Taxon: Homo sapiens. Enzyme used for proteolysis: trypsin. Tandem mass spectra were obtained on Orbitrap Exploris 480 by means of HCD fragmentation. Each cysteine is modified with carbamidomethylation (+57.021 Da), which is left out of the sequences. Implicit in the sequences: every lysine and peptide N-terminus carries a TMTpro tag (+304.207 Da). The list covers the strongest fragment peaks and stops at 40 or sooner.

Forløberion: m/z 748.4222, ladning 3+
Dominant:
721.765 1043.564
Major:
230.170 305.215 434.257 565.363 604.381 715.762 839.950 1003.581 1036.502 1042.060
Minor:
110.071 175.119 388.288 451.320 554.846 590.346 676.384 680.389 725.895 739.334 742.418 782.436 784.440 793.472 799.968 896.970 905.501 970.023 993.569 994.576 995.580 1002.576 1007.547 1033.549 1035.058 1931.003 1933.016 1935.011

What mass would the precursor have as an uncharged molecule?
2242.245 Da. Working: subtract the proton mass 1.00728 from the m/z, then multiply by 3.

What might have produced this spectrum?
EIEKVY[Phospho]LDNK
Match confidence: 99%

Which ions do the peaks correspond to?
ion	m/z
y1 +K	451.32
y2 +N	565.36
y3 +D	680.39
y4 +L	793.47
y5 +Y[Phospho]	1036.50
y7²⁺ +KV	784.44
y9²⁺ +IE	905.50
b1 +E	434.26
b3 +IE	676.38
b4²⁺ +K	554.85
b5²⁺ +V	604.38
b6²⁺ +Y[Phospho]	725.90
b7²⁺ +L	782.44
b8²⁺ +D	839.95
b9²⁺ +N	896.97
parent-H3PO4³⁺	715.76
parent-H2O³⁺	742.42
cleaved tag	305.22

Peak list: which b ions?
b1, b3, b4, b5, b6, b7, b8 and b9.

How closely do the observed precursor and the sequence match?
m/z (calc) = 748.4217; error = +0.7 ppm.